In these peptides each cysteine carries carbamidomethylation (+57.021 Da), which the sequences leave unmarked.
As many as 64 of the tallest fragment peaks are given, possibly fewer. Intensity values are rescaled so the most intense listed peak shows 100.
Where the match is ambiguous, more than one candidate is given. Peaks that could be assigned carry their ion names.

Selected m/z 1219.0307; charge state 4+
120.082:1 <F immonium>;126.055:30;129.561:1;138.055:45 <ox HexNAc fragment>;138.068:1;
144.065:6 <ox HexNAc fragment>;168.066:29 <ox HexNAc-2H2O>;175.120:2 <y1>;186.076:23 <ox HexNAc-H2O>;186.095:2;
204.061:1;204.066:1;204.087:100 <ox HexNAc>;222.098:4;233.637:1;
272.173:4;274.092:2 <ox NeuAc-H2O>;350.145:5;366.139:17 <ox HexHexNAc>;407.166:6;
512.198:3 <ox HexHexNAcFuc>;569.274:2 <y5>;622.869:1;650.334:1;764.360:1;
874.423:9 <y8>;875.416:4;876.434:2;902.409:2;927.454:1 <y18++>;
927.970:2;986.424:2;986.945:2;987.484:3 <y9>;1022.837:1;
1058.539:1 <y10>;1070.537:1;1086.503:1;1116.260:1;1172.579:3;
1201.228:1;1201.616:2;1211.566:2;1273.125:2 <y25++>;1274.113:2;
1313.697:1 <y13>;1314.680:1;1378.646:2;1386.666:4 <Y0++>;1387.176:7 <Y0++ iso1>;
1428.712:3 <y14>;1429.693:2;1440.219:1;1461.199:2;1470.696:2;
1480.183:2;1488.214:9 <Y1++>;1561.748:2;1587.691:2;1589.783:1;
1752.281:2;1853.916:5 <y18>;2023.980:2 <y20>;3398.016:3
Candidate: NISDGFDGIPDNVDAALALPAHSYSGR plus an N-glycan near 2101 Da; its composition is open
Match probability: 0.90
Alternatives: none

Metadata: Sample species: Homo sapiens. Sample details: material: integrin adhesion complexes from keratinocytes; time: 72 h culture; extract: DTBP-crosslinked integrin adhesion complex isolation, in-gel trypsin digestion. Cleaved with trypsin. The measurements were made on Q Exactive HF.